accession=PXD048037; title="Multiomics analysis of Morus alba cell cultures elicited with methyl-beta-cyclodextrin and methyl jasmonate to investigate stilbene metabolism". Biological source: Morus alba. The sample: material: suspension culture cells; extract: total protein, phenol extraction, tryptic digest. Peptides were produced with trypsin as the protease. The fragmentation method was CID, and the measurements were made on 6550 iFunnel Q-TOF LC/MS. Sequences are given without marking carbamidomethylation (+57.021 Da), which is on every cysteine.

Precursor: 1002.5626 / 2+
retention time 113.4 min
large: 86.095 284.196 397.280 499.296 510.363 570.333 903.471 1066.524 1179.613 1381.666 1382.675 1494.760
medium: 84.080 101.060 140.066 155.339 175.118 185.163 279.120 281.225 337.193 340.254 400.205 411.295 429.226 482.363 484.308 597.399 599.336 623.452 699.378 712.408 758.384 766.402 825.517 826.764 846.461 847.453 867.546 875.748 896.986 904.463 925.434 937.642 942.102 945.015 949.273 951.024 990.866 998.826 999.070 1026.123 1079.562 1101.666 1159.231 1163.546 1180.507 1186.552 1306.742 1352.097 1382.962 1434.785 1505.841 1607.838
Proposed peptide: LAVLLISDIYGFEAPNLR, confident, 99%
Theoretical neutral mass: 2003.1092 Da | Error: +0.7 ppm | Matched intensity: 53% | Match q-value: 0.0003 | Protein match: Dienelactone hydrolase domain-containing protein (L484_010045, W9SA73) | Residues: 40-57 | Measured neutral mass: 2003.111 Da | Residues whose order the peaks leave open: L1-V3, S7-D8, P15-L17
Annotated peaks: imm L/I (86.095), y1 (175.118), b3 (284.196), b4 (397.280), y4 (499.296), b5 (510.363), y5 (570.333), b6 (623.452), y6 (699.378), b8 (825.517), y7 (846.461), y8 (903.471), y9 (1066.524), b10 (1101.666), y10 (1179.613), y12 (1381.666), y12 isotope (1382.675), b13 (1434.785), y13 (1494.760), b14 (1505.841), y14 (1607.838)